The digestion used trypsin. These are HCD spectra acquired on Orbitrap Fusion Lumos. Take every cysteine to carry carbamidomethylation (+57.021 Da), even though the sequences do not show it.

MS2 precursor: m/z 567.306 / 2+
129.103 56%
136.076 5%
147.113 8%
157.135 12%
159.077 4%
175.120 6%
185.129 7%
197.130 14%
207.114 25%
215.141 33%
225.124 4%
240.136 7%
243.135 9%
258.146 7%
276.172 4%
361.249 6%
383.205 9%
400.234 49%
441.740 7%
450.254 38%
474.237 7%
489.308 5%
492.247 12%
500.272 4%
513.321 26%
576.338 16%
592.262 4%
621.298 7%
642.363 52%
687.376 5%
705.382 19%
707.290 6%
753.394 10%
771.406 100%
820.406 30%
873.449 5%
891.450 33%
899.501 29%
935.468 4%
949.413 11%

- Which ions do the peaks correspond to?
  * 175.120 = y1
* 207.114 = a2
* 215.141 = int EI-CO
* 225.124 = int EI-H2O
* 243.135 = int EI
* 258.146 = int KQ[Deamidated]
* 276.172 = int FK
* 383.205 = y4-NH3
* 400.234 = y4
* 441.740 = y8-NH3++
* 450.254 = y8++
* 474.237 = b4-H2O
* 492.247 = b4
* 513.321 = y5
* 621.298 = b5
* 642.363 = y6
* 753.394 = y7-H2O
* 771.406 = y7
* 899.501 = y8

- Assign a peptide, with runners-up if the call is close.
  1. SFKQ[Deamidated]EIPAGR (99%)

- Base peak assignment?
  The ion observed at m/z 771.406 is y7. It represents the last 7 residues (QEIPAGR), charge 1+.

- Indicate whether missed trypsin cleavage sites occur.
  1 (after K3).